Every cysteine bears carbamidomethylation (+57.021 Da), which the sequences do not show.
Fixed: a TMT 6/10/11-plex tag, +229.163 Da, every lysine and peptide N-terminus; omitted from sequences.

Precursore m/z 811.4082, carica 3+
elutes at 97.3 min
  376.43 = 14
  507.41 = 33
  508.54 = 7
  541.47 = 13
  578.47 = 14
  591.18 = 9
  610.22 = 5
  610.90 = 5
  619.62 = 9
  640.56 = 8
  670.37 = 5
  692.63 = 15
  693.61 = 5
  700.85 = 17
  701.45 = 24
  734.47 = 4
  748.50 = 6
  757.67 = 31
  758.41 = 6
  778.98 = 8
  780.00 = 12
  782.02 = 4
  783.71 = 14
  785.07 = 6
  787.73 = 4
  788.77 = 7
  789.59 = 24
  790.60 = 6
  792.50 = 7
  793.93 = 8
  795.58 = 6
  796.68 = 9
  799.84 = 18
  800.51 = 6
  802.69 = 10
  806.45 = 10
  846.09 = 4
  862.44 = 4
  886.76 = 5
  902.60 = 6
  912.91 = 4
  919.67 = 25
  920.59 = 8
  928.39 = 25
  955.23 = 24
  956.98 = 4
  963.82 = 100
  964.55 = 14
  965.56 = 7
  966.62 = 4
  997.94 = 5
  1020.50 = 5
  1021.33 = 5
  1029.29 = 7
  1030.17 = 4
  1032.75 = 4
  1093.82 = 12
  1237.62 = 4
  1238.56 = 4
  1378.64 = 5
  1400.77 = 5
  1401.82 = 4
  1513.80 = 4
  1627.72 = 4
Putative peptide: ENGCFQQSGYLLNNAMK (99%)
Modifications: only the fixed ones
Source protein: Pregnancy zone protein (Pzp, Q61838)
Position in protein: 1089-1105
Residues the ladder does not order: E1-Q6, Q7-S8
Fragment ions: y1 (376.43), y2 (507.41), y3 (578.47), y4 (692.63), y5 (806.45), y6 (919.67), y7 (1032.75), y11++ (734.47), b6 (965.56), b8++ (591.18), b9 (1237.62), b9++ (619.62), b10 (1400.77), b10++ (700.85), b11 (1513.80), b11++ (757.67), b14++ (928.39), b15++ (963.82), y6-NH3 (902.60), b11-H2O++ (748.50), y12-H2O++ or y5-NH3 (789.59), y2 isotope (508.54), y4 isotope (693.61), y6 isotope (920.59), b6 isotope (966.62), b10 isotope (1401.82)

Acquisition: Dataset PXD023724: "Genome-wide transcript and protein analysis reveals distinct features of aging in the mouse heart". Sample organism: Mus musculus. Conditions of this sample: strain: Diversity Outbred; material: heart; mixed in run: 10 mice of ages 6, 12 and 18 months, both sexes. Proteins were proteolysed with trypsin. Spectra from Orbitrap Fusion, fragmentation method CID. Low-resolution MS/MS; allow 0.5 m/z on fragment masses.